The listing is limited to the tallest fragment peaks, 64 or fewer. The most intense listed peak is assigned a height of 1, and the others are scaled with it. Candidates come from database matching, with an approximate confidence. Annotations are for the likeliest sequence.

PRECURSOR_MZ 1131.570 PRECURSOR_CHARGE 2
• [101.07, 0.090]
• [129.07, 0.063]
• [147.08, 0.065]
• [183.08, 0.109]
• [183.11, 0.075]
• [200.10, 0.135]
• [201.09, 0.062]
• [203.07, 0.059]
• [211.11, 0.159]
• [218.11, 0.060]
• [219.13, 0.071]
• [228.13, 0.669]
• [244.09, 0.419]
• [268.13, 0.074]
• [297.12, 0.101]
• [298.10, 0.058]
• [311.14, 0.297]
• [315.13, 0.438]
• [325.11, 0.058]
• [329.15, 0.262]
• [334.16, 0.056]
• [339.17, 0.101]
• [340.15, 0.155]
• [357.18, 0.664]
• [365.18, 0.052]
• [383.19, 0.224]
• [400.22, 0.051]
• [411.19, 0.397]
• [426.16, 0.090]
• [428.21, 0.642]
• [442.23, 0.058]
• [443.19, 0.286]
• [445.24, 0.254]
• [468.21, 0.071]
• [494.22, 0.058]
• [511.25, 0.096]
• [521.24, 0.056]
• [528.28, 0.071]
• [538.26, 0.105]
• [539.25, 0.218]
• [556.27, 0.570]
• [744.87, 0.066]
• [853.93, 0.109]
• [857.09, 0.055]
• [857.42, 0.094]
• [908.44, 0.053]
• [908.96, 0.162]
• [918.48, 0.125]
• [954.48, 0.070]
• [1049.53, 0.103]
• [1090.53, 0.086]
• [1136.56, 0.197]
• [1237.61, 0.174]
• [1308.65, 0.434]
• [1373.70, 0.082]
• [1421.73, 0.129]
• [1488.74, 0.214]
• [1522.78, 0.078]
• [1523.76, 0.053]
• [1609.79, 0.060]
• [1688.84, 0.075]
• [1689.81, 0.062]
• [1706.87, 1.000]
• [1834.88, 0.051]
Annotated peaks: {"219.13": "y2 +SL", "334.16": "y3 +D", "918.48": "y8", "1049.53": "y9 +M", "1136.56": "y10 +S", "1237.61": "y11 +T", "1308.65": "y12 +A", "1421.73": "y13 +I", "1522.78": "y14 +T", "1609.79": "y15 +S", "1706.87": "y16 +P", "853.93": "y16^2", "228.13": "b2 +LN", "357.18": "b3 +E", "428.21": "b4 +A", "556.27": "b5 +Q", "954.48": "b9", "1688.84": "y16-H2O", "908.96": "y17-H2O^2", "211.11": "b2-NH3", "339.17": "b3-H2O", "340.15": "b3-NH3", "411.19": "b4-NH3", "538.26": "b5-H2O", "539.25": "b5-NH3", "400.22": "a4", "528.28": "a5", "183.08": "internal EA-H2O", "200.10": "internal AQ", "201.09": "internal EA", "203.07": "internal DS", "244.09": "internal NE", "297.12": "internal NEA-H2O", "311.14": "internal EAQ-H2O", "315.13": "internal NEA", "329.15": "internal EAQ", "443.19": "internal NEAQ", "101.07": "imm Q"}
ID: LNEAQPSTIATSMRDSLIDSL (very strong, 99%)
Modified residues: none
Chemical formula: C94H160N26O36S
Monoisotopic mass: 2261.1209 Da
Protein: Eukaryotic translation initiation factor 6 (EIF6, P56537)
Position in protein: 224-244
Protein's organism: Homo sapiens
Precursor neutral mass: 2261.125 Da
Order not shown by the fragments: L1-N2, R14-I18, S20-L21

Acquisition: The sample is from Homo sapiens. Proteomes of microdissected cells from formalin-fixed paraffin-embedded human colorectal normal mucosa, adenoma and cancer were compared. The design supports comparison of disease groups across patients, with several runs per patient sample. Acquired with HCD fragmentation.